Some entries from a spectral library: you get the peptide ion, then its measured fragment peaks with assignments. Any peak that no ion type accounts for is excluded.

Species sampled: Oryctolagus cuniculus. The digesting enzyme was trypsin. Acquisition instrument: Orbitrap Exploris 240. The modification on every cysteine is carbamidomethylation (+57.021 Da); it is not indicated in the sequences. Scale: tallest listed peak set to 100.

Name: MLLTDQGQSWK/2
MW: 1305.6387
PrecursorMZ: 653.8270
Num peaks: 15
129.1023 38 y(1)-H2O
130.0863 17 y(1)-NH3
147.1129 27 y(1)
159.0923 21 immonium W
217.1371 100 a(2)
245.1321 39 b(2)
333.1929 6 y(2)
420.2256 12 y(3)
605.3057 17 y(5)
716.3369 10 y(6)-NH3
733.3633 13 y(6)
848.3925 19 y(7)
949.4390 35 y(8)
1044.5156 7 y(9)-H2O
1062.5223 25 y(9)
Est. probability: 99%

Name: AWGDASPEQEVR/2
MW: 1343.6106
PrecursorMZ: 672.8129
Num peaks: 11
159.0925 25 immonium W
175.1192 57 y(1)
230.1290 45 a(2)
274.1865 18 y(2)
531.2892 15 y(4)
757.3859 68 y(6)
844.4160 50 y(7)
915.4570 54 y(8)
1012.4747 11 y(9)-H2O
1030.4803 22 y(9)
1087.5021 100 y(10)
Est. probability: 99%